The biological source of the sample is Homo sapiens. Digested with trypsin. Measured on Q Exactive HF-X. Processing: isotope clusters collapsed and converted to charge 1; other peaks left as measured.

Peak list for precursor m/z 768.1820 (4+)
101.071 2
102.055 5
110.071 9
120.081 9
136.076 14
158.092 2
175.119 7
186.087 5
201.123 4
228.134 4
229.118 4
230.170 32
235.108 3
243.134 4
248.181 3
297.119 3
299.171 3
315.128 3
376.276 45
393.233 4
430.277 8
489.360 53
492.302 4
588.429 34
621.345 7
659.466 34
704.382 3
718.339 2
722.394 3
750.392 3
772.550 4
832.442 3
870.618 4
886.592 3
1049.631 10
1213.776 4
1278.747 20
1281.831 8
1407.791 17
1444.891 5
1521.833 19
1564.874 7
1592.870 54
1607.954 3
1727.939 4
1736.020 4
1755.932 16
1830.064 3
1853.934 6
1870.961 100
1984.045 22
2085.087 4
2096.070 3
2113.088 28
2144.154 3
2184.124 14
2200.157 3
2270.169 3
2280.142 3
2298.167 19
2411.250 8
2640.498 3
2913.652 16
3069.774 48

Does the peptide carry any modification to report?
Yes. To be listed: a TMT 6/10/11-plex tag on the N-terminus, a TMT 6/10/11-plex tag on K7 and a TMT 6/10/11-plex tag on K21.

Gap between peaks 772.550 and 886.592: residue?
Delta = 114.042; match: asparagine (N) (residue mass 114.043).

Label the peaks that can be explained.
376.276 is y1 +K[TMT6plex] | 489.360 is y2 +L | 588.429 is y3 +V | 659.466 is y4 +A | 772.550 is y5 +L | 886.592 is y6 +N | 393.233 is b1 +[TMT6plex]-Y | 492.302 is b2 +V | 621.345 is b3 +E | 722.394 is b4 +T | 1278.747 is b7 +QAK[TMT6plex] | 1407.791 is b8 +E | 1521.833 is b9 +N | 1592.870 is b10 +A | 1755.932 is b11 +Y | 1870.961 is b12 +D | 1984.045 is b13 +L | 2113.088 is b14 +E | 2184.124 is b15 +A | 2298.167 is b16 +N | 2411.250 is b17 +L | 704.382 is b4-H2O | 832.442 is b5-H2O | 1853.934 is b12-NH3 | 2096.070 is b14-NH3 | 2280.142 is b16-H2O | 1564.874 is a10 | 1727.939 is a11 | 2085.087 is a14 | 2270.169 is a16 | 158.092 is internal NA-CO | 186.087 is internal NA | 201.123 is internal VE-CO | 228.134 is internal NL | 229.118 is internal VE | 235.108 is internal AY | 243.134 is internal LE | 297.119 is internal ENA-H2O | 299.171 is internal ANL | 315.128 is internal ENA | 101.071 is Imm-Q | 102.055 is Imm-E | 136.076 is Imm-Y | 230.170 is intact tag

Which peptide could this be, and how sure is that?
{"[TMT6plex]-YVETQAK[TMT6plex]ENAYDLEANLAVLK[TMT6plex]": "99%"}

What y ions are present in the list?
y1, y2, y3, y4, y5 and y6.

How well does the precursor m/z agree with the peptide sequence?
The computed m/z is 768.1823; the error is therefore -0.4 ppm.

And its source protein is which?
Eukaryotic translation initiation factor 3 subunit K (EIF3K, Q9UBQ5), residues 32 to 52.

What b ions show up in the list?
b1, b2, b3, b4, b7, b8, b9, b10, b11, b12, b13, b14, b15, b16 and b17.